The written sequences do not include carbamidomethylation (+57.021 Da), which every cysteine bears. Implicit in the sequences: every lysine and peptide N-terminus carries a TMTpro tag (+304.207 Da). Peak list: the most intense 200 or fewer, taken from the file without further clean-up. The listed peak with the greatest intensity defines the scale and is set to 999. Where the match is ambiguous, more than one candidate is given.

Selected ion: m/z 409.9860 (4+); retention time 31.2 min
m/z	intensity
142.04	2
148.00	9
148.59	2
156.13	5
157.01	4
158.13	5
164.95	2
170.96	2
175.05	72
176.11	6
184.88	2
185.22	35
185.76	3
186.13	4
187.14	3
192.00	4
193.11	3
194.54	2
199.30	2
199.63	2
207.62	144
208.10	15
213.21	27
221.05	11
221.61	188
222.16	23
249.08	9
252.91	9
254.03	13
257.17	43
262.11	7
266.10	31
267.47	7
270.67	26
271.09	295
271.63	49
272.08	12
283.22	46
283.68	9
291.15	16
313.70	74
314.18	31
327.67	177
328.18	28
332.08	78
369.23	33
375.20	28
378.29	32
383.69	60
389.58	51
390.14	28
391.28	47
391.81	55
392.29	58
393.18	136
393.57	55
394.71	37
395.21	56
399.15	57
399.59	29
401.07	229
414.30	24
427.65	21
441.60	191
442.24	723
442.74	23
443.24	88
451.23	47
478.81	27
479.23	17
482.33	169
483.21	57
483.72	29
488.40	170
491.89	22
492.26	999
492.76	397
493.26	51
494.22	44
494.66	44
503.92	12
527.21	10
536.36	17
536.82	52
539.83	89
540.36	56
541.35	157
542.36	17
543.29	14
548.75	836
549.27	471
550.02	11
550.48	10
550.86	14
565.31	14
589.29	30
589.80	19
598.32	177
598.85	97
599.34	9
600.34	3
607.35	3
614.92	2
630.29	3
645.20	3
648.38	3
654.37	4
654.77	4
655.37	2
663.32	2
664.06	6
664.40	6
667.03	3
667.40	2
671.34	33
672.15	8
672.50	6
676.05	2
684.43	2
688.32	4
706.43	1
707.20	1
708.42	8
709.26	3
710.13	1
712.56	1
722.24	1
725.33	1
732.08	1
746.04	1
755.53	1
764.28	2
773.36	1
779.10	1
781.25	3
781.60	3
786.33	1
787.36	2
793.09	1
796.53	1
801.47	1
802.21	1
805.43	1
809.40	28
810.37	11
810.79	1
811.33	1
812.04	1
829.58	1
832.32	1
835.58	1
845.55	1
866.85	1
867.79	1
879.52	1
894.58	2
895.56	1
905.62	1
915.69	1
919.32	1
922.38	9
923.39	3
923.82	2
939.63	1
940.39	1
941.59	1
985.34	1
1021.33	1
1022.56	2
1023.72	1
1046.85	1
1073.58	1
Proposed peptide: HVLTTSERPHR (99%)
PTMs: only the fixed ones | Molecular formula: C64[13C]7H118N22[15N]2O20 | Error: +1.2 ppm | Share of listed intensity explained: 52% | Backbone bonds with an ion: 6 of 10 | Protein: Protein containing aminopeptidase domain (KY5_0152c, A0A291Q0F9) | Taxon: Streptomyces formicae | Order not shown by the fragments: T5-E7, R8-H10
Assigned peaks:
y1: 175.05
b1²⁺: 221.61
b2²⁺: 271.09
b3²⁺: 327.67
a1: 414.30
y7²⁺: 441.60
b1: 442.24
b10³⁺: 488.40
y8²⁺: 492.26
b7²⁺: 536.82
y9-H2O²⁺: 539.83
b2: 541.35
b2 isotope: 542.36
y9²⁺: 548.75
y10²⁺: 598.32

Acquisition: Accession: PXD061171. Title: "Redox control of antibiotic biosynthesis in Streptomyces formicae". The sample originates from Streptomyces formicae. Conditions of this sample: material: whole-cell biomass; medium: SFM agar; time: 5 days growth. Protease used: trypsin. Instrument and fragmentation method: Orbitrap Eclipse, CID. MS2 resolution: low (0.5 m/z tolerance).